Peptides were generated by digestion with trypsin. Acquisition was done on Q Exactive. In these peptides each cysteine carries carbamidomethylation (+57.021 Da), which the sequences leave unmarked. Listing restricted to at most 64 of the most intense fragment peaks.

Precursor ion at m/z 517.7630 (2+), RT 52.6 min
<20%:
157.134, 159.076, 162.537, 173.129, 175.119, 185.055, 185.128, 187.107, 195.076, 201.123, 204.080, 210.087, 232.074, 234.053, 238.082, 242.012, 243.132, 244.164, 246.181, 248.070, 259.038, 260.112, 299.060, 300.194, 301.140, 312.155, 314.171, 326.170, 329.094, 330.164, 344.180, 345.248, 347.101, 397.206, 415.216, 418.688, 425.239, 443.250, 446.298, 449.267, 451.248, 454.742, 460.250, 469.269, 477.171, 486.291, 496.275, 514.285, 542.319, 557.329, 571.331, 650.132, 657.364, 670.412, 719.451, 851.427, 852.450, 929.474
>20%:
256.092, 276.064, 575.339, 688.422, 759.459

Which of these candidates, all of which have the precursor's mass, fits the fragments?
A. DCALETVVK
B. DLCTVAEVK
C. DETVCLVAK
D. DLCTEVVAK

A
Number of matched b and y ions: 9 for A, 2 for B, 1 for C and 1 for D.

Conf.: 0.99
Assignments: y7 (759.459) | y6 (688.422) | y5 (575.339) | b2 (276.064) | y4 (446.298) | b3 (347.101) | y2 (246.181) | a2 (248.070) | y3 (345.248) | y5-H2O (557.329) | internal LETV (443.250) | internal ALET (415.216) | internal LET (344.180) | y8++ (460.250) | internal ETV (330.164) | b3-H2O (329.094) | internal ETV-H2O (312.155) | internal LE (243.132) | y6-H2O (670.412) | internal AL (185.128) | internal AL-CO (157.134) | internal LET-H2O (326.170) | internal TV-CO (173.129) | internal TV (201.123) | internal CA-CO (204.080) | internal ALE (314.171) | internal TVV (300.194) | internal CA (232.074)